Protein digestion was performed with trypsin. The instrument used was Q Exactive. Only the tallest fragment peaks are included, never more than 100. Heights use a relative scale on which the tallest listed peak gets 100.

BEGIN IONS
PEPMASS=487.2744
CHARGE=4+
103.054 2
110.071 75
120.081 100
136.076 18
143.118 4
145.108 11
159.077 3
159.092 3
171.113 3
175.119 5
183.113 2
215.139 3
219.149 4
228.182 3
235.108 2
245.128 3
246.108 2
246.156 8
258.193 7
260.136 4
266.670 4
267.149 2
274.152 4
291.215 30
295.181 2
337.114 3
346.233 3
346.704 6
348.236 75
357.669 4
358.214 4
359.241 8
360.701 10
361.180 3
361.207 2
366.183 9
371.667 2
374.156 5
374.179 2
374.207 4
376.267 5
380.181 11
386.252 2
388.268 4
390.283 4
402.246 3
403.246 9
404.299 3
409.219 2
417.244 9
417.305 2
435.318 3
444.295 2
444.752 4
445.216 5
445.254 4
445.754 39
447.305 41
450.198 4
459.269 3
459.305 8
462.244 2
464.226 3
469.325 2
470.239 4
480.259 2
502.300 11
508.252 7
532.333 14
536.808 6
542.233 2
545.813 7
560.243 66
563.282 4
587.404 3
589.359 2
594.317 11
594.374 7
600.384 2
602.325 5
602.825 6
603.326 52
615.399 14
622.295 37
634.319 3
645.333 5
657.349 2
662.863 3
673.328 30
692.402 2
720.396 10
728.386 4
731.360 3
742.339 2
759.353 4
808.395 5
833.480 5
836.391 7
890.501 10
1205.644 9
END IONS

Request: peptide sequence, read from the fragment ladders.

At charge 4+, a precursor m/z of 487.2744 gives a neutral mass of 1945.068 Da.

y ladder (C-terminus first), start = water + proton (19.018):
y1 291.215: +272.197 = K(+144.10)
y2 348.236: +57.021 = G
y3 447.305: +99.069 = V
y4 594.374: +147.069 = F
Subtract the last y ion from the whole peptide (MH+): 1351.70 = unidentified residues

Stepping through the b ions from the N-terminus, beginning from a proton (1.007):
b1 417.305: +416.298 = K(+144.10) with the terminal +144.10
b2 532.333: +115.028 = perhaps D
b3 589.359: +57.026 = G
b4 720.396: +131.037 = M
b5 833.480: +113.084 = L/I
b6 890.501: +57.021 = G
b 1205.644: +315.143 = unidentified residues

Across the two ladders, b 1205.644 to the complement of y 594.374: 147.07 = F

So far the sequence reads (+144.10)-K(+144.10)[115.028]GMLG[315.143]FFVGK(+144.10), with masses in place of the unread parts. L is written for L/I.

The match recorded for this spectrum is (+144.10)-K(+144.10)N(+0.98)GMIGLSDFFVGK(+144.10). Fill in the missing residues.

- N(+0.98): calculated 115.027, observed 115.028
- LSD: calculated 315.143, observed 315.143
Total: 1945.071 Da calculated, 1945.068 Da from the precursor.

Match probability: 99%
What each peak is:
291.215 y1+
348.236 y2+
447.305 y3+
594.374 y4+
417.305 b1+
532.333 b2+
266.670 b2++
589.359 b3+
295.181 b3++
720.396 b4+
360.701 b4++
833.480 b5+
417.244 b5++
890.501 b6+
445.754 b6++
502.300 b7++
545.813 b8++
1205.644 b9+
603.326 b9++
536.808 b8-H2O++
594.317 b9-H2O++
692.402 a4+
143.118 int(IG-CO)
171.113 int(IG)
120.081 Imm-F
145.108 cleaved tag